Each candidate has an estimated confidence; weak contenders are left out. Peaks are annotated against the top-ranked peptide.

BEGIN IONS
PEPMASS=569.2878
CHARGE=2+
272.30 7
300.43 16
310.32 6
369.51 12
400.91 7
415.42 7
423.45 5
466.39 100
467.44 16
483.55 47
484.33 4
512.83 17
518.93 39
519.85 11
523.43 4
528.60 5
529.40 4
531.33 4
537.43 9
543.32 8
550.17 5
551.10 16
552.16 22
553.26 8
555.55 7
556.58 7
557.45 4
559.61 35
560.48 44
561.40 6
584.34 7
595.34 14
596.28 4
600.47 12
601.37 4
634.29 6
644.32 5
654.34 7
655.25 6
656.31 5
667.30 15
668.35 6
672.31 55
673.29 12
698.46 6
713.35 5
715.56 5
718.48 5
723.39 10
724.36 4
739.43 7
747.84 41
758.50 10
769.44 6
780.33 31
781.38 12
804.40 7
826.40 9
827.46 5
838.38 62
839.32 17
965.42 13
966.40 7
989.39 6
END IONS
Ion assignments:
466.39	y4
595.34	y5
723.39	y6
838.38	y7
512.83	y8²⁺
543.32	b4
672.31	b5
769.44	b6
654.34	b5-H2O
644.32	a5
560.48	parent-H2O²⁺
467.44	y4 13C
596.28	y5 13C
673.29	b5 13C
724.36	y6 13C
839.32	y7 13C
Best match: IWDQEPPPR
Match confidence: confident
Next best: -
PTMs: none; Share of listed intensity explained: 42%; Protein match: OCIA domain-containing protein (BEMITA_LOCUS8836, A0A9P0F5P8); Residues: 242-250; Taxon: Bemisia tabaci

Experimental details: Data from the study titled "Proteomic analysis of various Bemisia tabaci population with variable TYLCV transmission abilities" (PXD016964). The material is from Bemisia tabaci. Sample details: material: whole adult insects; medium: cotton seedlings. Cleavage enzyme: trypsin. Spectra from LTQ Orbitrap Velos. Low-resolution MS/MS; allow 0.5 m/z on fragment masses.